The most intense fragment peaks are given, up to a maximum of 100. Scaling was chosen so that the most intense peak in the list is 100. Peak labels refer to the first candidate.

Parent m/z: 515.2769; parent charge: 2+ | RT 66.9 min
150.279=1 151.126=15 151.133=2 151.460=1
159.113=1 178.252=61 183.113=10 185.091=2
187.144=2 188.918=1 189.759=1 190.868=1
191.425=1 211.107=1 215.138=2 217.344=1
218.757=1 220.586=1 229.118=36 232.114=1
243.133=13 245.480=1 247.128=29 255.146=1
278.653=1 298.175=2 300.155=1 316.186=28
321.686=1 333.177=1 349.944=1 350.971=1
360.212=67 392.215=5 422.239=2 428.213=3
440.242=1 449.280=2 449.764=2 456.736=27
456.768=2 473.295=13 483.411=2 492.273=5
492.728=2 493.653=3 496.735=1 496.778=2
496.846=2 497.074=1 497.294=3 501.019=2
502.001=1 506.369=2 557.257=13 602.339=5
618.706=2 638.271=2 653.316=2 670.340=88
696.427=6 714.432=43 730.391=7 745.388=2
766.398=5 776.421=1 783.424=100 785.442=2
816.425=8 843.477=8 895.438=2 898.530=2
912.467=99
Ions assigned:
b7: 783.42
b8: 912.47
b6: 670.34
y3: 360.21
y2-H2O: 229.12
y2: 247.13
y4: 473.30
b5: 557.26
internal EI: 243.13
y6: 730.39
y5: 602.34
b7-NH3: 766.40
b4: 428.21
internal EI-CO: 215.14
b8-NH3: 895.44
b6-NH3: 653.32
b3: 300.16
Proposed sequence: ALDQEIIEV, 99%
Modifications: none
Elemental formula: C45H76N10O17
Error: +0.2 ppm
Matched intensity: 63%
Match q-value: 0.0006
Source protein: Small ribosomal subunit protein eS17 (RPS17, P08708)
Organism: Homo sapiens

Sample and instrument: The sample is from Homo sapiens. Conditions of this sample: strain: JY cell line. There was no protease digestion in this experiment. Ions fragmented via CID.